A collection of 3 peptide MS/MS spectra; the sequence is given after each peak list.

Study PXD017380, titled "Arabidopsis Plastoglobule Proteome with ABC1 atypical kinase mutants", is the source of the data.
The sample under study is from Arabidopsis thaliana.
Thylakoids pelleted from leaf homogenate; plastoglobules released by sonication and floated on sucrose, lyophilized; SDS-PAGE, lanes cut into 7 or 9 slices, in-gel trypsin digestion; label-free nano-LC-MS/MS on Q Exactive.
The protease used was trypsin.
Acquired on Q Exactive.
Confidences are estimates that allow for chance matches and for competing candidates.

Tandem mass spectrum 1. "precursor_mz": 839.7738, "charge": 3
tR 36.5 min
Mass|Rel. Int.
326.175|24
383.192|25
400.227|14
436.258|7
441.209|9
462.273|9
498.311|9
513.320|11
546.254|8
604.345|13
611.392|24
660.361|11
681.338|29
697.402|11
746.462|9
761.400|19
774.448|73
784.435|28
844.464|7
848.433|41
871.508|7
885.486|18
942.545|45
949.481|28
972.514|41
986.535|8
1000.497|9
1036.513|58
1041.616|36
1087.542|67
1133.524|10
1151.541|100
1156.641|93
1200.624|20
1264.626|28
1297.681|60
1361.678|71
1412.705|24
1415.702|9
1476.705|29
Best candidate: GLAAKGIYPAVDPLDSTSTM[+15.9949]LQPR
Confidence: 0.99
Other candidates: none close
Identified fragments:
  1151.541 y10
  1156.641 b12
  774.448 b8
  1361.678 y12
  1087.542 y10-CH4SO
  1297.681 y12-CH4SO
  1036.513 y9
  942.545 b10
  972.514 y9-CH4SO
  848.433 y7
  1041.616 b11
  681.338 y12++
  1476.705 y13
  949.481 y8
  784.435 y7-CH4SO
  1264.626 y11
  383.192 PAVD internal
  611.392 b7
  1412.705 y13-CH4SO
  326.175 DPL internal
  1200.624 y11-CH4SO
  761.400 y6
  885.486 y8-CH4SO
  400.227 y3
  513.320 y4
  697.402 y6-CH4SO
  1133.524 y10-H2O
  498.311 b6
  746.462 a8
  462.273 KGIY internal
  436.258 b9++
  871.508 b9

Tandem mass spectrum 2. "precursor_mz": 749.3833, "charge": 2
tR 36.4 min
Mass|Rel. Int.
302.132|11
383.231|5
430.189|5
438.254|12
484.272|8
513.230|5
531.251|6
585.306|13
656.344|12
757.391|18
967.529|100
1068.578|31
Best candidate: TAEQTPLTAFYAGK
Confidence: 0.90
Other candidates: none close
Identified fragments:
  967.529 y9
  1068.578 y10
  757.391 y7
  585.306 y5
  656.344 y6
  484.272 y9++
  383.231 PLTA internal
  513.230 b5-H2O

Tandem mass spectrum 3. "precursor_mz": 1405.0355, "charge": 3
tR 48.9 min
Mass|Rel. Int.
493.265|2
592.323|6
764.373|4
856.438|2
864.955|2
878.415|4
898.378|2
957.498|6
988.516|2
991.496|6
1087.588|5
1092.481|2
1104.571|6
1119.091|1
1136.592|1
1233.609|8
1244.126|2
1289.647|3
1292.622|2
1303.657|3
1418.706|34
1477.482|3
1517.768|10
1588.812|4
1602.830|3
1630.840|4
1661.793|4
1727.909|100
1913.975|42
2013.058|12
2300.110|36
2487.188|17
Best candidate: FSNYEAWLSDPTHIGPSAQVVWPIVGQEILNGDVGGGFR
Confidence: 0.90
Other candidates: none close
Identified fragments:
  1727.909 y17
  1913.975 y18
  2300.110 b21
  1418.706 y14
  2013.058 y19
  1517.768 y15
  1233.609 y12
  1104.571 y11
  957.498 y18++
  592.323 y6
  991.496 y10
  1630.840 y16
  878.415 y9
  764.373 y8
  898.378 b7